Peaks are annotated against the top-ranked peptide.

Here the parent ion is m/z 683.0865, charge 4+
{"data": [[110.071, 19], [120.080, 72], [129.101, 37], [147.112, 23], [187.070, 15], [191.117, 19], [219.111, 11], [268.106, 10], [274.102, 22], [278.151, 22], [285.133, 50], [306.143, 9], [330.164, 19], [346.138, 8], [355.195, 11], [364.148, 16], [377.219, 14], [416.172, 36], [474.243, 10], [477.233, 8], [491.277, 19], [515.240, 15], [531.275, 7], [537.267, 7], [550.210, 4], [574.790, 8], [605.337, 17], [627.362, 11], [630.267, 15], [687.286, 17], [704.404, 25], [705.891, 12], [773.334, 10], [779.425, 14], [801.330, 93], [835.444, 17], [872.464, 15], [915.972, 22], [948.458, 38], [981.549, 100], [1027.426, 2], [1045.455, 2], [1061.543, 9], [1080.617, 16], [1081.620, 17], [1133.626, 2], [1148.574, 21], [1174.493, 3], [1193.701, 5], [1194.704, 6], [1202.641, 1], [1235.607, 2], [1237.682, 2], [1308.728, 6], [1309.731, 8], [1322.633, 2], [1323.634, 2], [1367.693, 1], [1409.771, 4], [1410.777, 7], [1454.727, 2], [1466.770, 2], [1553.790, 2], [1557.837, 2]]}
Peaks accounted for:
981.549: y8+
801.330: b7+
120.080: imm(F)
285.133: b2+
129.101: y1-H2O+
416.172: b3+
704.404: internal PEKHIV
147.112: y1+
278.151: y2+
274.102: internal SGE
1148.574: y21-H2O++
491.277: y8++
330.164: internal TDL
110.071: imm(H)
605.337: internal PEKHI
1081.620: y9+ iso1
687.286: b6+
364.148: internal FTD
1080.617: y9+
187.070: internal GE
630.267: b5+
515.240: b4+
377.219: y3+
627.362: y5+
355.195: internal PEK
773.334: a7+
346.138: internal MVD
1309.731: y11+ iso1
477.233: internal FTDL
1194.704: y10+ iso1
1308.728: y11+
1193.701: y10+
1409.771: y12+
1027.426: b10-NH3+
Peptide candidates:
1) FHMVDGNVSGEFTDLVPEKHIVMK	high
Modified residues: none; Monoisotopic mass: 2728.3353 Da; Bond coverage: 15 of 23; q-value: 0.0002; Protein match: Activator of 90 kDa heat shock protein ATPase homolog 1 (AHSA1, O95433); Neutral mass: 2728.317 Da; Stretches of unproven order: F1-H2, V8-F12, P17-K19, H20-I21

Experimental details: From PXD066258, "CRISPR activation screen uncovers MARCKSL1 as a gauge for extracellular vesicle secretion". Sample from Homo sapiens. The peptides come from proteins digested with trypsin. How were the ions fragmented? By HCD.